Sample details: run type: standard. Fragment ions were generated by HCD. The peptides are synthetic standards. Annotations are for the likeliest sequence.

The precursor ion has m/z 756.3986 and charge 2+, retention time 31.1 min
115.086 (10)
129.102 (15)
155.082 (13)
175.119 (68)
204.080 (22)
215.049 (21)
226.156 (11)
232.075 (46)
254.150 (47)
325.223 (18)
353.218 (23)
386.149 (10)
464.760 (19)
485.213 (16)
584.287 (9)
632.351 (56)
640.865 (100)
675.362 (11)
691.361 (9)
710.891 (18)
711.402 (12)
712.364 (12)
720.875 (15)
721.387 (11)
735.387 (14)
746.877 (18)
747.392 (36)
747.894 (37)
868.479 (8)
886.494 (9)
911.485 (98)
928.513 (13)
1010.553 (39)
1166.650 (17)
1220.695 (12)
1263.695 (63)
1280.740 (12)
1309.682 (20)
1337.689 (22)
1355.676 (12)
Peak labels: {"155.082": "int. PG", "175.119": "y1+", "204.080": "a2+", "232.075": "b2+", "254.150": "int. PGV", "353.218": "int. PGVV", "386.149": "b4+", "464.760": "y8++", "485.213": "b5+", "584.287": "b6+", "632.351": "y12-NH3++", "640.865": "y12++", "675.362": "y6+", "712.364": "y13-NH3++", "720.875": "y13++", "747.392": "p-H2O++", "747.894": "p-NH3++", "911.485": "y8-NH3+", "928.513": "y8+", "1010.553": "y9-NH3+", "1166.650": "y11-NH3+", "1263.695": "y12-NH3+", "1309.682": "a13+", "1337.689": "b13+"}
Proposed peptides:
* AC[+57.0215]PGVVPRSVWGAR: 99%
Modified residues: carbamidomethylation on C2; Elemental formula: C66H106N22O17S; Share of listed intensity explained: 80%; Stretches of unproven order: P3-G4, P7-R8, S9-A13